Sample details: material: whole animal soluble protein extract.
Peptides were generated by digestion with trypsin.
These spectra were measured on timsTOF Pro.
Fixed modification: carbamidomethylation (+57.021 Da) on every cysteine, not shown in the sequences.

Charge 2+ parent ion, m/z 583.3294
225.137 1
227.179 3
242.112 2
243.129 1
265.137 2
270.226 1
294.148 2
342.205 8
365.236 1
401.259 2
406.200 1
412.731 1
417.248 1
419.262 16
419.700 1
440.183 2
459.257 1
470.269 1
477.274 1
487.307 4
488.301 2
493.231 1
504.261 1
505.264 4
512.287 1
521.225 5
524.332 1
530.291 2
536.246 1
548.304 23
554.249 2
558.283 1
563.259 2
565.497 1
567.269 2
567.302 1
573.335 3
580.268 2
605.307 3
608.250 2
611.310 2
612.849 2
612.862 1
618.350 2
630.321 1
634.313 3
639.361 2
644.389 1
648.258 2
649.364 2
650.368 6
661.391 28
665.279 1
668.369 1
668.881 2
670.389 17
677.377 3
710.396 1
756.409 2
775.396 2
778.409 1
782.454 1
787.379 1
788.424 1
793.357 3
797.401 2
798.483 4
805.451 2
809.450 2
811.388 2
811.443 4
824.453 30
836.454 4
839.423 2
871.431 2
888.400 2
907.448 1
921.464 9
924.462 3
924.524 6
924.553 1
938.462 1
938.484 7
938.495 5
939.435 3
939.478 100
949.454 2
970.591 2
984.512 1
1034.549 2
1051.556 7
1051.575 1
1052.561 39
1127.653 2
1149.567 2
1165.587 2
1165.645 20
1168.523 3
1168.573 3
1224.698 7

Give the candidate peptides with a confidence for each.
ILDYIESGKK (prob. 0.99)

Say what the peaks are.
b2 = 227.179 | b3 = 342.205 | internal YIE = 406.200 | y7 2+ = 412.731 | y4 = 419.262 | a4 = 477.274 | internal YIES = 493.231 | b4 = 505.264 | internal DYIE = 521.225 | y5-H2O = 530.291 | y5 = 548.304 | b5 = 618.350 | y6 = 661.391 | y7 = 824.453 | y8-H2O = 921.464 | y8 = 939.478 | y9-H2O = 1034.549 | y9 = 1052.561 | precursor = 1165.645

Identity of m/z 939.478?
That's y8 at m/z 939.478, in other words the last 8 residues (DYIESGKK), charge 1+.